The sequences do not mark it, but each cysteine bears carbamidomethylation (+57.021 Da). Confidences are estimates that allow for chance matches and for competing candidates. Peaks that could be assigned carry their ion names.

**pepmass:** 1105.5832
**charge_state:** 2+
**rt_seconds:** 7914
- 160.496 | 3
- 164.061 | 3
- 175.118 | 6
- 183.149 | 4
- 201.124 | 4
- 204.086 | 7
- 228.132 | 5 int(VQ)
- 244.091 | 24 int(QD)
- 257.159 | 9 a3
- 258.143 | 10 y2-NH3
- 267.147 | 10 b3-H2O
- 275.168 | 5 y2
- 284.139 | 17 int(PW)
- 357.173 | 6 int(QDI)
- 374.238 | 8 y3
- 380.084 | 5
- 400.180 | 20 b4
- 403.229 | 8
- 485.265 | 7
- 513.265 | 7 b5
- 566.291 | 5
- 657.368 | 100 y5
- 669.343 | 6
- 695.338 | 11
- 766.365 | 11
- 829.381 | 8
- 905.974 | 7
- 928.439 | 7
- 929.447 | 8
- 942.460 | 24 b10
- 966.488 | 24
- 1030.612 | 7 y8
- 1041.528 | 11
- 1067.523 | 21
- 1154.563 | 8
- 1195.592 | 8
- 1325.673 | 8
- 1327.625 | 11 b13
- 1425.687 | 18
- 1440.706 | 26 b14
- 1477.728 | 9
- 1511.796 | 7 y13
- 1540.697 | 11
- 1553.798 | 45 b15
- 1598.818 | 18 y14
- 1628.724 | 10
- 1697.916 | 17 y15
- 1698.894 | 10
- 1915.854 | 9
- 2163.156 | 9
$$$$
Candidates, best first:
* GVQDIVSGEGTHFLIPWVQK - confident
Modifications: none
Formula: C102H156N26O29
Monoisotopic mass: 2209.1532 Da
Explained intensity: 58%
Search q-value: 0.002
From protein: Prohibitin (MEDL_50108, A0A8S3U687)
Protein's organism: Mytilus edulis
Order taken from the database: G1-D4, G8-G10, T11-H12, P16-W17, Q19-K20

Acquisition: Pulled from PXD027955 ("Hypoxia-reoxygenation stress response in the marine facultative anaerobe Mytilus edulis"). Source species: Mytilus edulis. Sample conditions: material: digestive gland mitochondria; extract: phosphoprotein enrichment; treatment: normoxic control. Protease: trypsin. These spectra were measured on Q Exactive.